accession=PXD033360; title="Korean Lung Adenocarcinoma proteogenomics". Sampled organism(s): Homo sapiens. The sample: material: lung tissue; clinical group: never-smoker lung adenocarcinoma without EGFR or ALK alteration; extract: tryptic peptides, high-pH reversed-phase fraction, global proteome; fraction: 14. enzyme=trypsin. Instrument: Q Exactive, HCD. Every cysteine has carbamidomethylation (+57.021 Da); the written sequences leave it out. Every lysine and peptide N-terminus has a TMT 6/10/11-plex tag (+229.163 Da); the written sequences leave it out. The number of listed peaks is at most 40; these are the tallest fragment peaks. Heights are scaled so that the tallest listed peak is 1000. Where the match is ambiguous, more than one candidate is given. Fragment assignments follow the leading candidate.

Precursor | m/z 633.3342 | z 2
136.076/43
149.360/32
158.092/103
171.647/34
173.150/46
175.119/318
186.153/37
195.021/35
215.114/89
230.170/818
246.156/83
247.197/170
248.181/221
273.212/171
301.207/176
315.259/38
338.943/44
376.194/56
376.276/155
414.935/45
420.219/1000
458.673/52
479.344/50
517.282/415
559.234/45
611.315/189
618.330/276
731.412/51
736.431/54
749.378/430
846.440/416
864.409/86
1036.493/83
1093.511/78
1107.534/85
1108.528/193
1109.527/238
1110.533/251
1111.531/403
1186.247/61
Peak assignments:
175.119: y1+ +R
420.219: y4+ +STG
749.378: y7+ +TLD
864.409: y8+ +D
301.207: b1+ +A
517.282: b3+ +TD
618.330: b4+ +T
731.412: b5+ +L
846.440: b6+ +D
158.092: y1-NH3+
215.114: y2-NH3+
273.212: a1+
230.170: tag ion
Putative IDs:
  ATDTLDSTGR	high, 90%
Mods: only the fixed ones | Molecular formula: C48[13C]4H89N14[15N]O21 | Monoisotopic mass: 1264.6462 Da | Error: +6.0 ppm | Explained intensity: 61% | Cleavages seen: 7 of 9